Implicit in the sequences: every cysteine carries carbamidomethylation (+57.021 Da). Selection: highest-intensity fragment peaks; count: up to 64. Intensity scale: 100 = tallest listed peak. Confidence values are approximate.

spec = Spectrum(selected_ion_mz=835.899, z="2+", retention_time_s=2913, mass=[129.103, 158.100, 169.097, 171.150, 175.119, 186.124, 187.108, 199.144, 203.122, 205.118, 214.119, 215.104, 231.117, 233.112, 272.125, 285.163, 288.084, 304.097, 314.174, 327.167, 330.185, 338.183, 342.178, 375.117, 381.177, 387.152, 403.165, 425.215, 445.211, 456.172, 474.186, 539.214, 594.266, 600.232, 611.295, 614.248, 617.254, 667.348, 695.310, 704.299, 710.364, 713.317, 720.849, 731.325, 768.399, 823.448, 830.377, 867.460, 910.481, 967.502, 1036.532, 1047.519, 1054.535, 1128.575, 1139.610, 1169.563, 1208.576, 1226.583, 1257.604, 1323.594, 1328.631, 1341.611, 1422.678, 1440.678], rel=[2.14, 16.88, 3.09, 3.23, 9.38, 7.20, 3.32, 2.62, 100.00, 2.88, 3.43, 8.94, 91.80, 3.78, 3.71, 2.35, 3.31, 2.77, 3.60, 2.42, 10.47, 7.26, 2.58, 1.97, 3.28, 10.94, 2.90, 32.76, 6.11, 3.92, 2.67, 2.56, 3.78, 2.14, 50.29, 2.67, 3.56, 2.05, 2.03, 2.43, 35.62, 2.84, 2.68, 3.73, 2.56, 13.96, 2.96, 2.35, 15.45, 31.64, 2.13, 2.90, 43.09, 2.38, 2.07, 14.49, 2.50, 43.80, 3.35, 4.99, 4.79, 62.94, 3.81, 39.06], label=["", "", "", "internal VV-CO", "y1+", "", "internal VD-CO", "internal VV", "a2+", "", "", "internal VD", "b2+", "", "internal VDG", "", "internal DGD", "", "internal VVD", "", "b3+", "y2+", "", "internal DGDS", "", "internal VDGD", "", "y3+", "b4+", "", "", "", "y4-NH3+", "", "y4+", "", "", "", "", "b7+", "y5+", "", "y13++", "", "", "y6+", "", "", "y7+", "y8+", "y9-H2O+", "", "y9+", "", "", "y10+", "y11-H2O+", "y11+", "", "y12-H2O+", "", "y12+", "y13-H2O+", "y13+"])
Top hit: MVVDGDSGSIVWSYR, probability 99%
Chemical formula: C73H111N19O24S
Explained intensity: 86%
Protein's organism: Homo sapiens
Precursor neutral mass: 1669.783 Da
Residues whose order the peaks leave open: M1-V2

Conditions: The sample was taken from Homo sapiens. The experiment used HCD for fragmentation.